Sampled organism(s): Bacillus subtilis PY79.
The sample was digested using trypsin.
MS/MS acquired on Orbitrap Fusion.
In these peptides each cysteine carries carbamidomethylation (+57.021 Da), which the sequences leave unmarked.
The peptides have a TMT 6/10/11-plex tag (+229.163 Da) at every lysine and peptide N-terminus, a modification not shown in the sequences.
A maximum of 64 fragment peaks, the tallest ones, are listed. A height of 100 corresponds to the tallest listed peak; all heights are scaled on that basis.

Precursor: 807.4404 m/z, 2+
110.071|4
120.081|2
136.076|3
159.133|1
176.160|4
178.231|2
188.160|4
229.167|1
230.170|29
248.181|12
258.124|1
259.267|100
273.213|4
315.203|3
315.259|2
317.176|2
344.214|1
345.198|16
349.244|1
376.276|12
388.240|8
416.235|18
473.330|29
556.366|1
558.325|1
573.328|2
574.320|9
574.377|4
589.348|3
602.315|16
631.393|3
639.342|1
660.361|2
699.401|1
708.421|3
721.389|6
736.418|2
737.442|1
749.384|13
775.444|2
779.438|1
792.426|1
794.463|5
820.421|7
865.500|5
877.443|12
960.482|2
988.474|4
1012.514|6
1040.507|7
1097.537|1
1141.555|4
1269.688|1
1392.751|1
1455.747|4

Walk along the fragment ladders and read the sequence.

The precursor ion (m/z 807.4404, charge 2+) has a neutral mass of 1612.866 Da.

The y ions, taken from the C-terminus, build up from water plus a proton (19.018):
y1 376.276: +357.258 = K(+229.16)
y2 473.330: +97.054 = P
y3 574.377: +101.047 = T
y4 737.442: +163.065 = Y
y5 794.463: +57.021 = G
y6 865.500: +71.037 = A
y(n) 1269.688: +404.188 = a stretch of undetermined residues
Mass difference, last y ion to MH+: 344.19 = D with the terminal +229.16

b ladder, read from the N-terminal end, beginning with a proton (1.007):
b1 345.198: +344.191 = D with the terminal +229.16
b2 416.235: +71.037 = A
b3 602.315: +186.080 = W
b4 749.384: +147.069 = F
b5 820.421: +71.037 = A
b6 877.443: +57.022 = G
b7 1040.507: +163.064 = Y
b8 1141.555: +101.048 = T
MH+ - H2O - last b ion: 454.31 = a mass that would fit K(+229.16) + P

The matched sequence, DAWFAGYTPK, has a theoretical mass of 1612.866 Da.

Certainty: 99%
Fragment annotation: 376.276: y1; 473.330: y2; 574.377: y3; 737.442: y4; 794.463: y5; 865.500: y6; 1269.688: y9; 345.198: b1; 416.235: b2; 602.315: b3; 749.384: b4; 820.421: b5; 877.443: b6; 1040.507: b7; 1141.555: b8; 556.366: y3-H2O; 388.240: a2; 574.320: a3; 721.389: a4; 792.426: a5; 1012.514: a7; 258.124: internal AW; 120.081: imm(F); 136.076: imm(Y); 230.170: tag ion